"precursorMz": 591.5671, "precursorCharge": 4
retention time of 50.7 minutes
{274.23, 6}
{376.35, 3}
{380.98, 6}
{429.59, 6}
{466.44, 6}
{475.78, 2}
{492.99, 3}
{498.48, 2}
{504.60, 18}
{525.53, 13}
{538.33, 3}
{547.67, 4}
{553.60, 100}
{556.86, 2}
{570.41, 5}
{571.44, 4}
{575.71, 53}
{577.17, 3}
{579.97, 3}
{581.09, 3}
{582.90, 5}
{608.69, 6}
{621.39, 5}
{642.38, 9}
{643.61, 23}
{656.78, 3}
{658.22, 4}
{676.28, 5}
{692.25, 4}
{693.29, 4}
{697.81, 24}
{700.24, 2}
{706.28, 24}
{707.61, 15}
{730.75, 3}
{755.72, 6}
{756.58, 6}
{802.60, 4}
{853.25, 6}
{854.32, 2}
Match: (+229.16)-TM(+15.99)LDFPQHVSSDK(+229.16)EVR (0.99)
Modified residues: a TMT 6/10/11-plex tag on the N-terminus, oxidation on M2 and a TMT 6/10/11-plex tag on K13 | Elemental formula: C97[13C]8H169N25[15N]2O32S | Share of listed intensity explained: 51% | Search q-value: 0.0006 | Protein match: Neurolysin, mitochondrial (NLN, Q9BYT8) | Protein's organism: Homo sapiens | Neutral mass: 2362.239 Da | Order taken from the database: T1-D4, H8-V9, S10-E14, V15-R16
Peak assignments: y2 = 274.23; y7++ = 525.53; y9++ = 643.61; y10++ = 707.61; y11+++ = 504.60; y12+++ = 553.60; b4 = 706.28; b5 = 853.25; b5 isotope = 854.32

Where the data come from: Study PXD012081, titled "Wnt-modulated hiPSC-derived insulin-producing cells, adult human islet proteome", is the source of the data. Sample: Homo sapiens. Recorded for this sample: run type: fraction series; material: hiPSC-derived pancreatic endocrine cells and adult pancreatic islets (mixed in TMT pool); extract: basic pH reversed-phase peptide fraction. Protease: trypsin. Spectra from Orbitrap Fusion, fragmentation method CID. MS2 resolution: low (0.5 m/z tolerance).